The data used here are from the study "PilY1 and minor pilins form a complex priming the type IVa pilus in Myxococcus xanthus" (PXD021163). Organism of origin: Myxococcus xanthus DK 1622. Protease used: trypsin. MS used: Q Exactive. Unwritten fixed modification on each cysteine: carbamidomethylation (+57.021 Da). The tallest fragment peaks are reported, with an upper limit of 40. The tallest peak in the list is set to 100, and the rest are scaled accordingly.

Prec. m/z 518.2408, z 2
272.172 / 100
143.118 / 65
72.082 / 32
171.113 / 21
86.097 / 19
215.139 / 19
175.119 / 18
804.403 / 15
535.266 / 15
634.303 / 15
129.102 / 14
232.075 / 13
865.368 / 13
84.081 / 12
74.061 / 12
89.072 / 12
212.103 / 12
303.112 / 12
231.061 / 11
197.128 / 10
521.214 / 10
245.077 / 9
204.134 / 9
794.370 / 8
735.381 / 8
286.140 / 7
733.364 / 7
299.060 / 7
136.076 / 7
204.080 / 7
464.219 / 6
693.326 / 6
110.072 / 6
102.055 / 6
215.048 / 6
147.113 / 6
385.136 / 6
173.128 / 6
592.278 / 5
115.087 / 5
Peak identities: 72.082 is imm(V) | 86.097 is imm(L/I) | 102.055 is imm(E) | 175.119 is y1 | 204.080 is a2 | 232.075 is b2 | 303.112 is b3 | 521.214 is y4 | 634.303 is y5 | 733.364 is y6 | 804.403 is y7
Plausible peptides:
- ACAVIGCER, probability 0.90
- AVDEYADPR, probability 0.05
Another sequence also explains some of the peaks.
Theoretical neutral mass: 1034.4637 Da
Mass error: +3.2 ppm